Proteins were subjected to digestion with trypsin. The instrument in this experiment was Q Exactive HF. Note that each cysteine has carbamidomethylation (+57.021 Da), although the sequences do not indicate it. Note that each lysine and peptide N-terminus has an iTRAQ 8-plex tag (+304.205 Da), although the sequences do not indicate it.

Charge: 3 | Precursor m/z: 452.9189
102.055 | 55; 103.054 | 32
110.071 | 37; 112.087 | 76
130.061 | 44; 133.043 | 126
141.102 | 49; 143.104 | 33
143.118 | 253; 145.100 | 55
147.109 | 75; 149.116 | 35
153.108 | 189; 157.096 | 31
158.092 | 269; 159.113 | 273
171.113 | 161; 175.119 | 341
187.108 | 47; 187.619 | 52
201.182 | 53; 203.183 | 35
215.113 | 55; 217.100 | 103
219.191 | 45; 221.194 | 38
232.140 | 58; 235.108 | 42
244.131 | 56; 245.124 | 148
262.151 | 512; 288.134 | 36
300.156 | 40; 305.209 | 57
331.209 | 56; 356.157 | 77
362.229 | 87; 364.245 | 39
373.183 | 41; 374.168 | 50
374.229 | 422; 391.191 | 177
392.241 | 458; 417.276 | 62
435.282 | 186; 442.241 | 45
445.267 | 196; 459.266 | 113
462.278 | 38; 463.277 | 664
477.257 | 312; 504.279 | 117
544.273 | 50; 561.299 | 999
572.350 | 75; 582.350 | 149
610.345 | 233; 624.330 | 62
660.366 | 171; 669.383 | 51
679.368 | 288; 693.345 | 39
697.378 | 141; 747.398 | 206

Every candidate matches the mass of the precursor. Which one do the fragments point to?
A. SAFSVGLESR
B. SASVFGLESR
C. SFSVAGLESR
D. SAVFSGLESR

Chosen: A (SAFSVGLESR).

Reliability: 0.99
Assignments:
102.055,imm(E)
112.087,imm(R-17)
143.118,internal GL-28
157.096,internal VG
158.092,y(1)-17
159.113,internal SV-28
171.113,internal GL
175.119,y(1)
187.108,internal SV
235.108,internal FS
244.131,y(4)-17^2
245.124,y(2)-17
262.151,y(2)
300.156,internal GLE
364.245,a(1)
373.183,y(3)-18
374.168,y(3)-17
391.191,y(3)
392.241,b(1)
435.282,a(2)
445.267,b(2)-18
463.277,b(2)
504.279,y(4)
544.273,y(5)-17
561.299,y(5)
582.350,a(3)
610.345,b(3)
660.366,y(6)
669.383,a(4)
679.368,b(4)-18
697.378,b(4)
747.398,y(7)
Likely also present: GDFCIQVGR, 3+, precursor 452.57. Ions: y(2) 232.140, y(3) 331.209, y(4) 459.266, b(2) 477.257, y(5) 572.350, b(3) 624.330